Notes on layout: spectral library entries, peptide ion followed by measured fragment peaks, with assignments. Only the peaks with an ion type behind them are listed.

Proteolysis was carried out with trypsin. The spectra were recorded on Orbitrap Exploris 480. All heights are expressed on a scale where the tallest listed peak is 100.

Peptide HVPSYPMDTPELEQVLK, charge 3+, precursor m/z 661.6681
110.071 8 imm. H
129.102 16 y1-H2O
130.086 5 y1-NH3
136.076 12 imm. Y
147.113 10 y1
199.108 5 int(TP)
201.106 4 int(PM-CO)
209.140 23 a2
227.103 10 int(PE)
228.134 4 int(QV)
229.101 3 int(PM)
237.135 37 b2
260.197 6 y2
330.146 5 int(PSY-H2O)
340.187 4 int(PEL)
344.127 24 int(PMD)
348.156 6 int(PSY)
421.220 4 b4
445.175 4 int(PMDT)
469.229 6 int(PELE)
487.325 6 y4
556.289 5 a5
566.271 11 b5-H2O
576.246 3 int(PSYPM)
584.282 56 b5
597.287 11 int(PELEQ)
616.367 8 y5
681.333 8 b6
691.275 14 int(PSYPMD)
696.355 12 int(PELEQV)
729.450 20 y6
812.376 5 b7
840.481 4 y7-H2O
858.492 18 y7
927.401 10 b8
955.552 100 y8
1010.438 3 b9-H2O
1028.449 9 b9
1056.591 12 y9
1153.613 5 y10-H2O
1171.618 13 y10
1302.661 4 y11
1381.705 13 y12-H2O
Match confidence: very high

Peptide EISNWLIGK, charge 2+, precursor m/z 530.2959
129.102 31 y1-H2O
130.086 10 y1-NH3
147.113 21 y1
159.092 16 imm. W
201.123 4 int(IS)
202.082 15 int(SN)
204.134 71 y2
215.139 100 a2
225.124 11 b2-H2O
243.135 6 b2
272.176 4 int(WL-CO)
300.173 7 int(WL)
301.130 6 int(NW)
312.156 13 b3-H2O
317.218 49 y3
388.161 41 int(SNW)
414.212 9 int(NWL)
426.198 13 b4-H2O
430.302 34 y4
501.245 31 int(ISNW)
612.277 31 b5-H2O
616.382 27 y5
730.423 19 y6
800.433 15 y7-NH3
817.456 90 y7
Match confidence: very high

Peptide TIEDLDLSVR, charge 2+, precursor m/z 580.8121
173.128 2 int(LS-CO)
175.119 7 y1
187.144 68 a2
197.128 2 b2-H2O
201.123 2 int(LS)
215.139 13 b2
229.118 1 int(DL)
243.135 2 int(IE)
245.077 1 int(ED)
274.188 1 y2
344.191 1 y3-NH3
474.303 18 y4
589.329 12 y5
702.414 21 y6
817.441 28 y7
928.471 13 y8-H2O
946.483 100 y8
1059.566 2 y9
Match confidence: very high

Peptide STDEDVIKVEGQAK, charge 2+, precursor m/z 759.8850
129.102 18 y1-H2O
130.086 7 y1-NH3
147.113 19 y1
161.092 14 a2
171.076 10 b2-H2O
189.087 15 b2
217.082 5 int(TD)
218.150 20 y2
245.077 15 int(DE)
286.104 17 b3-H2O
304.114 16 b3
344.145 4 int(EDV)
346.125 3 int(TDE)
346.208 3 y3
360.104 22 int(DED)
403.230 31 y4
405.162 3 a4
415.145 5 b4-H2O
433.156 10 b4
459.172 11 int(DEDV)
461.151 8 int(TDED)
514.257 5 y5-H2O
530.172 16 b5-H2O
532.272 34 y5
548.183 38 b5
613.330 13 y6-H2O
619.256 10 a6
629.241 14 b6-H2O
631.341 53 y6
647.252 27 b6
741.422 4 y7-H2O
742.326 4 b7-H2O
742.410 6 y7-NH3
855.497 5 y8-NH3
872.519 100 y8
969.491 5 b9-H2O
971.588 42 y9
987.496 15 b9
1069.592 3 y10-NH3
1086.616 63 y10
1116.539 9 b10
1173.560 5 b11
1197.641 14 y11-H2O
1215.659 54 y11
1301.626 5 b12
1312.680 4 y12-H2O
1313.665 4 y12-NH3
1330.683 74 y12
1372.662 4 b13
1431.733 22 y13
Match confidence: very high

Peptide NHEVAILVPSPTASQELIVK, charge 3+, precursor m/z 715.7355
110.071 4 imm. H
129.102 7 y1-H2O
143.118 4 int(VA-CO)
147.113 7 y1
157.097 10 int(PS-CO)
171.112 6 int(VA)
185.092 10 int(PS)
185.165 19 int(LV-CO)
199.108 4 int(PT)
213.160 9 int(LV)
229.119 4 int(EV)
246.182 6 y2
252.110 7 b2
258.109 12 int(QE)
371.192 5 int(QEL)
381.152 12 b3
480.220 15 b4
534.229 4 b5-NH3
551.257 38 b5
636.348 7 a6
664.341 70 b6
749.431 5 a7
760.394 12 b7-NH3
777.425 61 b7
816.482 14 y7
876.494 23 b8
887.519 21 y8
988.568 18 y9
1067.612 7 y10-H2O
1085.621 100 y10
1172.650 21 y11
1251.696 8 y12-H2O
1269.705 56 y12
Match confidence: very high